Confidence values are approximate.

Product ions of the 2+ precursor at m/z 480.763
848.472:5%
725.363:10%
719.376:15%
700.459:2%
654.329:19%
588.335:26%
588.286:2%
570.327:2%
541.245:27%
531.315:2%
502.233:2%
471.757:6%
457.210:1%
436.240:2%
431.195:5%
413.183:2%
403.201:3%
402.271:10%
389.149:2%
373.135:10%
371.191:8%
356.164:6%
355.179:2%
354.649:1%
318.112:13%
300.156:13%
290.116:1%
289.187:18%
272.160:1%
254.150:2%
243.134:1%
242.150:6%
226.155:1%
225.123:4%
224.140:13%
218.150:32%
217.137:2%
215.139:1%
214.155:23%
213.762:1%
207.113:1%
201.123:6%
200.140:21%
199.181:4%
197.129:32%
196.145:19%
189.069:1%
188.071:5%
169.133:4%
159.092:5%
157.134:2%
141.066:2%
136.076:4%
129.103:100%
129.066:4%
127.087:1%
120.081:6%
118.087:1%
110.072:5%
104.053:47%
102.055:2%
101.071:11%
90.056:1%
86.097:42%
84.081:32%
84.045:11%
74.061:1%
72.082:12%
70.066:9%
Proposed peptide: QLMGEIAKA
Assignment confidence: 0.99
Modifications: none | Elemental formula: C41H73N11O13S | Monoisotopic mass: 959.5110 Da | Taxon: Homo sapiens | Stretches of unproven order: Q1-L2
Peaks accounted for: 90.056 is y1, 218.150 is y2, 289.187 is y3, 402.271 is y4, 531.315 is y5, 588.335 is y6, 719.376 is y7, 242.150 is b2, 436.240 is b8^2, 200.140 is y2-H2O, 201.123 is y2-NH3, 272.160 is y3-NH3, 570.327 is y6-H2O, 224.140 is b2-H2O, 225.123 is b2-NH3, 355.179 is b3-H2O, 356.164 is b3-NH3, 413.183 is b4-NH3, 541.245 is b5-H2O, 654.329 is b6-H2O, 725.363 is b7-H2O, 101.071 is a1, 214.155 is a2, 471.757 is parent-H2O^2, 189.069 is MG internal, 215.139 is EI-CO internal, 243.134 is EI internal, 300.156 is GEI internal, 318.112 is MGE internal, 371.191 is GEIA internal, 431.195 is LMGE internal, 84.045 is imm. E-H2O, 84.081 is imm. K-NH3, 86.097 is imm. L/I, 102.055 is imm. E, 104.053 is imm. M

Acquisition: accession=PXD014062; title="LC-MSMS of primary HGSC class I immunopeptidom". Sample organism: Homo sapiens. Survey of the MHC class I immunopeptidome of primary high-grade serous ovarian cancer tumors to find tumor-specific antigens, including those from non-exonic and aberrantly expressed sequences. Each tumor was analysed separately, with some tumors injected twice; there are no treatment or control groups. Sample conditions: material: ovarian tumor tissue; clinical group: high-grade serous ovarian carcinoma; extract: MHC class I immunoprecipitated peptides (W6/32). The peptides went into the measurement without being digested by a protease. The data come from Q Exactive HF.